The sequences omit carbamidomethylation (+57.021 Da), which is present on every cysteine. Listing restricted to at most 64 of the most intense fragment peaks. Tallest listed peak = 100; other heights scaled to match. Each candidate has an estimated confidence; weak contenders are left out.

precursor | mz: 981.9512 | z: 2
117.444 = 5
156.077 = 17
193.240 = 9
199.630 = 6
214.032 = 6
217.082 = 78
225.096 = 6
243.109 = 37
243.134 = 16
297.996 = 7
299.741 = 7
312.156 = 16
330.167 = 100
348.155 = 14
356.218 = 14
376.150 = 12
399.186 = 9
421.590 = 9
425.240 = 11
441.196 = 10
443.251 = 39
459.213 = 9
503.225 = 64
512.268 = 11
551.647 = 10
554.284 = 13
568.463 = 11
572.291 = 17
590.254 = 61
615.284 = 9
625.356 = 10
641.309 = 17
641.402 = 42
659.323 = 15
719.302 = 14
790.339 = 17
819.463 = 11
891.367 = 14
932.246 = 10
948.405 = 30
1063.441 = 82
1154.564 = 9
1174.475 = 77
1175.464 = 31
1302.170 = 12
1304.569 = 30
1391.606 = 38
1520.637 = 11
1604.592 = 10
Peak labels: y1 156.077, b2 217.082, y2-H2O 225.096, y2 243.109, int EI 243.134, b3-H2O 312.156, b3 330.167, int SPY 348.155, int EIL 356.218, b4-H2O 425.240, b4 443.251, y4 503.225, b5-H2O 554.284, b5 572.291, y5 590.254, b6-H2O 641.309, b6 659.323, y6 719.302, y7 790.339, y8 891.367, y9 948.405, y10 1063.441, y11-NH3 1174.475, y12 1304.569, y13 1391.606, y14 1520.637
Peptide: SEILESLQDGTAESPYSH (very high)
Chemical formula: C83H127N21O34
Theoretical neutral mass: 1961.8854 Da
Bonds covered: 14 of 17
Source protein: Ras-related protein Rab-40A-like (RAB40AL, P0C0E4)
Position in protein: 28-45
Species: Homo sapiens
Neutral mass: 1961.888 Da
Stretches of unproven order: S1-E2, L7-Q8, P15-Y16

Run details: Organism of origin: Homo sapiens. MS/MS fragmentation: HCD.